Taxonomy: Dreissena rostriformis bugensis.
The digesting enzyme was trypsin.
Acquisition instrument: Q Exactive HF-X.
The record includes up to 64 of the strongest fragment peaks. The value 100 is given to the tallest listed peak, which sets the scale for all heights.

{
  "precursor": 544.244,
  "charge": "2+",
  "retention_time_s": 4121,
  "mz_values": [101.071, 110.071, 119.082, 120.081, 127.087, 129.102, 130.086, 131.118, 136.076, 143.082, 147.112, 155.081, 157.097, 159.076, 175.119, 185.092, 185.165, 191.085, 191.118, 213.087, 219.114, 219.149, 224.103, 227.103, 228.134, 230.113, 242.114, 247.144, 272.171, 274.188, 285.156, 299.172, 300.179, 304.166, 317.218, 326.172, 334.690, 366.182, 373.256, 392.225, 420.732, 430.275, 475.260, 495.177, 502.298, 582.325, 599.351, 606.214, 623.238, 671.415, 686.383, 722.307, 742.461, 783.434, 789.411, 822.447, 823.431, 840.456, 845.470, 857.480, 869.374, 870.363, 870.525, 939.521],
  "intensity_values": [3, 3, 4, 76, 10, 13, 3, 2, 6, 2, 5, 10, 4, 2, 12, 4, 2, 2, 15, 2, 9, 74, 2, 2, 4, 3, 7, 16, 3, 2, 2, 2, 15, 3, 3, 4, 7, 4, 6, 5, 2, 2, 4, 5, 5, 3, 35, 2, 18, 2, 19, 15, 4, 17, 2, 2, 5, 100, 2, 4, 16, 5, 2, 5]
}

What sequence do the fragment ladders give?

The neutral mass is 1086.473 Da for the 2+ precursor at m/z 544.244.

y ladder as read from the C-terminus, with water plus a proton (19.018) as the base:
y1 175.119: +156.101 = R
y3 495.177: +320.058 = maybe C(+57.02) + C(+57.02)
y4 623.238: +128.061 = Q
y5 722.307: +99.069 = V
y6 869.374: +147.067 = F
The last y ion falls 218.11 short of MH+, which corresponds to possibly A + F

The b ladder begins at 1.007 (a proton) and is read from the N-terminus:
b2 219.114: +218.107 = possibly A + F
b3 366.182: +147.068 = F

These steps get as far as [218.107]FVQ[320.058]R, leaving the gaps open.

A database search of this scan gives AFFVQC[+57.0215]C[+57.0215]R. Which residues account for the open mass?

Gap 218.107 -> AF (218.106)
Gap 320.058 -> C[+57.0215]C[+57.0215] (320.061)
The whole peptide comes to 1086.474 Da, against 1086.473 measured.

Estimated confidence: 0.98
Peak annotations:
101.07,Q immonium
120.08,F immonium
175.12,y1
191.12,a2
219.11,b2
366.18,b3
495.18,y3
606.21,y4-NH3
623.24,y4
722.31,y5
869.37,y6